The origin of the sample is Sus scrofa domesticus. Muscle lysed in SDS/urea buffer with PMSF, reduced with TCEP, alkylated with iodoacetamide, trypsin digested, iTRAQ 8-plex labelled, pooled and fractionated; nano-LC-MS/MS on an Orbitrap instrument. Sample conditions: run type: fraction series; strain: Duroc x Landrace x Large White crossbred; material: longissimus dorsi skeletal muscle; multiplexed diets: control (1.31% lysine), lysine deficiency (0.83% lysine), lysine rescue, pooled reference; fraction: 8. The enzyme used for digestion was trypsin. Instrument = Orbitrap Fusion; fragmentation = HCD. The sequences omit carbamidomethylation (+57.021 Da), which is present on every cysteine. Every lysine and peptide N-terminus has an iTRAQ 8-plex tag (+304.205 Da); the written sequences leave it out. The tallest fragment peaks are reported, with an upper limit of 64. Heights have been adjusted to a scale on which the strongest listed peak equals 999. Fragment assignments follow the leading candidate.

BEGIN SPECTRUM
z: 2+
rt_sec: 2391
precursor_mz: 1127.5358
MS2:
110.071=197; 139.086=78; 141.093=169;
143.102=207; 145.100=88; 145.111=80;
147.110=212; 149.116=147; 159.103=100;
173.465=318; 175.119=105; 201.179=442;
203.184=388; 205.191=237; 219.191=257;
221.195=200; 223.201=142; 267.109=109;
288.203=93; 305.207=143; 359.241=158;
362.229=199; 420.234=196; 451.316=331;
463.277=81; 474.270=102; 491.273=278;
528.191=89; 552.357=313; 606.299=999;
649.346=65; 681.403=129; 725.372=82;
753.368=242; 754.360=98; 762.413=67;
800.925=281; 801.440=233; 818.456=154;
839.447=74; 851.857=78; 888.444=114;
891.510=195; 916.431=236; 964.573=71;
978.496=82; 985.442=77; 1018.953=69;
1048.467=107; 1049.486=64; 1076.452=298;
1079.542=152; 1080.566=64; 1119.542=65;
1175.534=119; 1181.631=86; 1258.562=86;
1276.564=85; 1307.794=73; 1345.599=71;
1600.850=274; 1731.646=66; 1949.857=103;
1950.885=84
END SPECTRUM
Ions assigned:
y1 451.316
y2 552.357
y3 681.403
y4 818.456
y5 978.496
y6 1079.542
b1 362.229
b2 491.273
b3 606.299
b4 753.368
b5 916.431
b6 1076.452
b7 1175.534
b8 1276.564
b11^2 851.857
y4-NH3 801.440
b8-H2O 1258.562
a2 463.277
a4 725.372
a6 1048.467
internal-HE 267.109
imm. H 110.071
Proposed peptides: {"GEDFYCVTCHETK": "near certain"}
Mods: only the fixed ones | Error: -3.8 ppm | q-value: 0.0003 | Stretches of unproven order: none